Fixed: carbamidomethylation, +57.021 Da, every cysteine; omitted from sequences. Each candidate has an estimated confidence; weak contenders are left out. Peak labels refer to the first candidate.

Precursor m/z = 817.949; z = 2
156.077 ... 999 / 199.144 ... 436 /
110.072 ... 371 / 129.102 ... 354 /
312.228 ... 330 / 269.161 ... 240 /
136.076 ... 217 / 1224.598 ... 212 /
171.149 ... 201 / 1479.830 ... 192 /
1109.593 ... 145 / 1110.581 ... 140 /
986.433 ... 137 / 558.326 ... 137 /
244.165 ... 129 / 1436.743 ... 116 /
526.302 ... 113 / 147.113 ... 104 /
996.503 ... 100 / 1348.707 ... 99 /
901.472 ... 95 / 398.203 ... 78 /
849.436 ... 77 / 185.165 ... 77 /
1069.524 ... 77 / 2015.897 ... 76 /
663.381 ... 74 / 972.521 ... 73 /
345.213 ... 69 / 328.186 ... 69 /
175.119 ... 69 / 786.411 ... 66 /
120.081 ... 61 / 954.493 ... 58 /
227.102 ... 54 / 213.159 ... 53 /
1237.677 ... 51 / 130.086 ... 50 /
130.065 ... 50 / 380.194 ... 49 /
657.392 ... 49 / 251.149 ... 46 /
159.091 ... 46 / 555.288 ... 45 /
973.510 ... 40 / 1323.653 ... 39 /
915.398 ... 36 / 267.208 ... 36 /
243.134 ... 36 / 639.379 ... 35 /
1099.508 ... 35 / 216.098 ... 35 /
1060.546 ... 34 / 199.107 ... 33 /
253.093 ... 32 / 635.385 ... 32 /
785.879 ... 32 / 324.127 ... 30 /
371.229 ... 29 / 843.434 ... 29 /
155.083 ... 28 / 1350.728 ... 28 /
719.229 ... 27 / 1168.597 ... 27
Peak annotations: 110.072 = imm. H, 120.081 = imm. F, 156.077 = y1, 171.149 = a2, 185.165 = VL-CO internal, 199.144 = b2, 213.159 = VL internal, 243.134 = EL internal, 251.149 = y2-H2O, 253.093 = DH internal, 269.161 = y2, 312.228 = b3, 324.127 = DHA internal, 328.186 = LVD internal, 371.229 = LKE internal, 380.194 = y3-H2O, 398.203 = y3, 526.302 = y4, 555.288 = y9 2+, 635.385 = a6, 639.379 = y5, 663.381 = b6, 849.436 = b8, 901.472 = y7, 954.493 = y8-H2O, 972.521 = y8, 996.503 = b9, 1109.593 = b10, 1224.598 = y10, 1237.677 = b11, 1323.653 = y11, 1348.707 = b12-H2O, 1436.743 = y12, 1479.830 = b13
Proposed peptides:
1. VVLVDHADFLKELH | 99%
Calculated mass: 1633.8828 Da
Bonds covered: 12 of 13
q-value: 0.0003
Protein's organism: Brachypodium distachyon
Order not fixed by the main ion series: none

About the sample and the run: Material from Brachypodium distachyon was analysed. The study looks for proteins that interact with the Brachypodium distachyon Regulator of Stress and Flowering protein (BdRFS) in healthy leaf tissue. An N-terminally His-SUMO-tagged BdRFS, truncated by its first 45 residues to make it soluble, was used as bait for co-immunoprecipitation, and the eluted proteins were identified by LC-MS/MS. Recorded for this sample: material: leaf; health: healthy; extract: co-immunoprecipitation eluate, in-gel trypsin digest. The proteins had been digested by trypsin. Measured on Q Exactive HF. Fragments with a clear isotope pattern were recalculated as singly charged ions.